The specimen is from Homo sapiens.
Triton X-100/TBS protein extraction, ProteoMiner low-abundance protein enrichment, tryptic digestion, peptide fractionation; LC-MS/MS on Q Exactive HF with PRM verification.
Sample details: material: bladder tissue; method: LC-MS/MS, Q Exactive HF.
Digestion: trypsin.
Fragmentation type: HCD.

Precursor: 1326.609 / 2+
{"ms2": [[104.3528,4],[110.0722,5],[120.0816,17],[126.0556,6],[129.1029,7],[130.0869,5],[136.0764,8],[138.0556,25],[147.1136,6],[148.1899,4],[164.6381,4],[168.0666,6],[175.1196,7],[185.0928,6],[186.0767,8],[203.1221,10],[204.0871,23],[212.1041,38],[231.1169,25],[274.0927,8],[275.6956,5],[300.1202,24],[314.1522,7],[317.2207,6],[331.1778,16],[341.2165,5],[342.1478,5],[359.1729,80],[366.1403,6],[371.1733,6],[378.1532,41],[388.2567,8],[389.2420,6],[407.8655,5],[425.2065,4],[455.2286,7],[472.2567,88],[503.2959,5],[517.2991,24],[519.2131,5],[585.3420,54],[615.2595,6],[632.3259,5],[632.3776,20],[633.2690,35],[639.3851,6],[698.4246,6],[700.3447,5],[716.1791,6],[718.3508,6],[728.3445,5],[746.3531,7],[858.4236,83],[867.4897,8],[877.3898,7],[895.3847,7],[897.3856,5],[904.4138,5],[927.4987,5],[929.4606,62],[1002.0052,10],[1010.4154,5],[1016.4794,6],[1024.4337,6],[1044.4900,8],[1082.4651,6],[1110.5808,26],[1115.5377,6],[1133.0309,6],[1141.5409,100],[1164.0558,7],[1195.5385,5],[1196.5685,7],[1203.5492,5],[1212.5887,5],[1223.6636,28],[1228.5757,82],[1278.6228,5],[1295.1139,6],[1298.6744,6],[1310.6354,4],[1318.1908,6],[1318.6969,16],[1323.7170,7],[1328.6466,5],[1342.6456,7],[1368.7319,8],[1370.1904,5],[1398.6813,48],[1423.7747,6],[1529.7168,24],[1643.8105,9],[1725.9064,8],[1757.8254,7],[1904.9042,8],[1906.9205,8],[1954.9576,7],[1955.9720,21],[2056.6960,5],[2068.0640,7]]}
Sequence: MVM(+15.99)PSWFDLMGLSPDAPEDEAGIK
Chance of being right: 95%
Theoretical neutral mass: 2651.1957 Da; Share of listed intensity explained: 45%; Organism: Homo sapiens; Measured neutral mass: 2651.203 Da; Residues whose order the peaks leave open: M1-V2, P4-W6, G11-L12, P17-E18, G22-I23
Matched peaks:
ion	m/z
imm(F)	120.0816
y(1)-18	129.1029
y(1)-17	130.0869
y(1)	147.1136
a(2)	203.1221
b(2)	231.1169
int SPD	300.1202
b(3)-64	314.1522
y(3)	317.2207
int PSW	371.1733
b(3)	378.1532
y(4)	388.2567
y(5)	517.2991
y(6)	632.3259
int PSWFD	633.2690
int PSWFDL	746.3531
y(8)	858.4236
b(7)	895.3847
y(9)	929.4606
b(8)	1010.4154
y(10)	1044.4900
y(11)	1141.5409
y(12)	1228.5757
y(14)	1398.6813
y(15)	1529.7168
y(17)	1757.8254
y(18)	1904.9042